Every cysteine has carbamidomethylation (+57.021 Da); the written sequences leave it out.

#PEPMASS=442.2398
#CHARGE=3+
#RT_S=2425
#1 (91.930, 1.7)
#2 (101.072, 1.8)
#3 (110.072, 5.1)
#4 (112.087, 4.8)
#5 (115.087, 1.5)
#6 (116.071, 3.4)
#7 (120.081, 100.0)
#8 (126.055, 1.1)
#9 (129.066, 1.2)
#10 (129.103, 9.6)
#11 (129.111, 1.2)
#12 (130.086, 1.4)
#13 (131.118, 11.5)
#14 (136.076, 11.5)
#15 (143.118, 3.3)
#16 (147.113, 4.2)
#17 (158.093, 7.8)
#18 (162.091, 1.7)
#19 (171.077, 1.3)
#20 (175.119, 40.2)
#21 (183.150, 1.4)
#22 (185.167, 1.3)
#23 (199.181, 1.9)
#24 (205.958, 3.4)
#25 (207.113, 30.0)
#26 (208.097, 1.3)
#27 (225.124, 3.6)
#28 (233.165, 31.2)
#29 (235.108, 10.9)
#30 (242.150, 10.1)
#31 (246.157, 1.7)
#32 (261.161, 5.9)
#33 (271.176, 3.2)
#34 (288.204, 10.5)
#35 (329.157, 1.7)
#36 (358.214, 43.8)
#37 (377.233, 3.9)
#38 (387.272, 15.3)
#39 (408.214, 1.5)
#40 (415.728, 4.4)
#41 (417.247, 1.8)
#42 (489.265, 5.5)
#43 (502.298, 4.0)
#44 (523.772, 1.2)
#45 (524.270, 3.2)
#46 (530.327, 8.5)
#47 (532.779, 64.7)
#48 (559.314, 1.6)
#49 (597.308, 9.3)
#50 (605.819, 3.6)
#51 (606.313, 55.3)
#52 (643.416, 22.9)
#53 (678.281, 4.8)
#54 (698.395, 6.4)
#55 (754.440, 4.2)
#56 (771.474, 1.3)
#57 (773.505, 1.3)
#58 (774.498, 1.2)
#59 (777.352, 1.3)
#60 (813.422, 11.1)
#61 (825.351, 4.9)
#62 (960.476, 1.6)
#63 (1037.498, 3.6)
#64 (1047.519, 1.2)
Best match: IFSFDGRDVLR
Conf.: almost certain, 99%
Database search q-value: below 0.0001
Measured neutral mass: 1323.698 Da
Order not fixed by the main ion series: G6-R7
Assignments:
175.119: y1
288.204: y2
387.272: y3
502.298: y4
358.214: y6++
415.728: y7++
489.265: y8++
532.779: y9++
606.313: y10++
261.161: b2
1037.498: b9
158.093: y1-NH3
271.176: y2-NH3
698.395: y6-NH3
813.422: y7-NH3
1047.519: y9-NH3
523.772: y9-H2O++
524.270: y9-NH3++
597.308: y10-H2O++
233.165: a2
207.113: int. FS-CO
235.108: int. FS
329.157: int. DGR
112.087: R-NH3 immonium
120.081: F immonium

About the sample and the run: Source organism: Mus musculus. The study asks how glucose availability shapes the cargo of extracellular vesicles released by gastric cancer cells. GAN-KP mouse gastric cancer cells were cultured in normal glucose, high glucose or long-term high glucose (a model of chronic diabetes), and EVs from the conditioned media were profiled by proteomics and transcriptomics. EVs isolated from conditioned media of GAN-KP cells; proteins analysed by LC-MS/MS on a Q Exactive and searched against SwissProt Mus musculus. Sample conditions: strain: GAN-KP gastric cancer cells; material: extracellular vesicles from conditioned medium. Protein digestion was performed with trypsin. Spectra from Q Exactive.